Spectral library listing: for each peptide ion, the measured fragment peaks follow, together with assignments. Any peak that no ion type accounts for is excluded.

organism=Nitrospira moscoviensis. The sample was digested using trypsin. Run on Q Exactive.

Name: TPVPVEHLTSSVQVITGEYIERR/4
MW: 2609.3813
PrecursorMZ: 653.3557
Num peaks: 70
181.0976 47 b2-H2O
197.1289 464 PV internal
199.1081 526 b2
200.1392 43 VQ-CO internal
215.1392 37 LT internal
223.1559 89 HL-CO internal
228.1345 78 VQ internal
249.0986 153 EH-H2O internal
251.1507 160 HL internal
267.1093 238 EH internal
280.1659 78 b3-H2O
298.1766 304 b3
313.2089 42 y2-H2O
315.1671 28 SVQ internal
326.1717 233 PVE internal
331.2204 194 y2
362.1821 30 EHL-H2O internal
366.1778 56 VEH internal
368.7097 83 y5^2
380.1933 94 EHL internal
380.7041 72 b7^2
425.2395 34 VPVE internal
437.2436 31 b8^2
461.7422 45 y7^2
463.2308 303 PVEH internal
512.2664 101 y8^2
556.3201 29 y4-NH3
562.2991 48 YIER internal
568.8079 157 y9^2
576.3153 165 PVEHL internal
618.3416 196 y10^2
623.3414 63 b6
659.3522 72 PVPVEH internal
663.3567 155 y17^3
673.3651 39 y11-H2O^2
673.8618 96 y11-NH3^2
677.3644 73 PVEHLT internal
682.3718 222 y11^2
706.3743 58 y18^3
719.3860 44 y5-NH3
731.9056 80 y12^2
732.4072 81 a7
736.4090 57 y5
739.3895 30 y19^3
742.3859 53 b7-H2O
760.4023 71 b7
771.7469 325 y20^3
775.4217 168 y13^2
804.7668 31 y21^3
818.9376 404 y14^2
847.4471 64 y6-H2O
860.4570 81 y15-H2O^2
869.4616 999 y15^2
905.4510 83 y7-NH3
916.9960 75 y16-H2O^2
922.4761 57 y7
926.0037 659 y16^2
986.0267 50 y17-NH3^2
994.5342 297 y17^2
1006.4961 147 y8-NH3
1023.5259 81 y8
1050.0507 45 y18-H2O^2
1050.5500 81 y18-NH3^2
1059.0560 239 y18^2
1108.5905 63 y19^2
1119.5841 93 y9-NH3
1136.6040 54 y9
1157.1155 51 y20^2
1218.6522 44 b22^2
1346.7133 28 y11-NH3
Reliability: very high, 99%

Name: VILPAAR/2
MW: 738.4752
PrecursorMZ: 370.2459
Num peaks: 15
70.0661 587 immonium P
72.0817 421 immonium V
86.0973 999 immonium L/I
112.0877 48 immonium R-NH3
158.0932 34 y1-NH3
175.1194 218 y1
185.1654 522 a2
207.6272 120 y4^2
213.1602 279 b2
229.1310 30 y2-NH3
240.1353 39 PAA internal
317.1945 34 y3
397.2198 64 y4-NH3
414.2470 396 y4
527.3314 205 y5
Reliability: high, 90%

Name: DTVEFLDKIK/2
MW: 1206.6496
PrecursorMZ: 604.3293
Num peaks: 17
84.0446 160 immonium E-H2O
84.0809 331 immonium K-NH3
86.0966 999 immonium L/I
102.0552 85 immonium E
120.0806 246 immonium F
129.1018 634 y1-H2O
130.0859 247 y1-NH3
147.1124 339 y1
189.0861 348 a2
199.0705 236 b2-H2O
217.0811 281 b2
260.1965 80 y2
298.1383 287 b3-H2O
388.2906 194 y3
763.4603 269 y6
892.4979 253 y7
991.5731 81 y8
Reliability: very high, 99%

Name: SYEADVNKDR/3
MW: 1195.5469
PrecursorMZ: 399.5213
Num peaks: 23
84.0445 166 immonium E-H2O
84.0809 136 immonium K-NH3
87.0554 157 immonium N
88.0394 138 immonium D
102.0549 163 immonium E
112.0866 58 immonium R-NH3
136.0751 552 immonium Y
158.0915 62 y1-NH3
175.1181 601 y1
223.1066 999 a2
251.1020 38 b2
266.6442 64 y4^2
290.1436 84 y2
316.1781 114 y5^2
373.6922 59 y6^2
401.2125 318 y3-NH3
409.2096 118 y7^2
418.2373 94 y3
464.7251 159 y8-H2O^2
532.2814 323 y4
631.3482 141 y5
746.3731 132 y6
817.4094 70 y7
Reliability: very high, 99%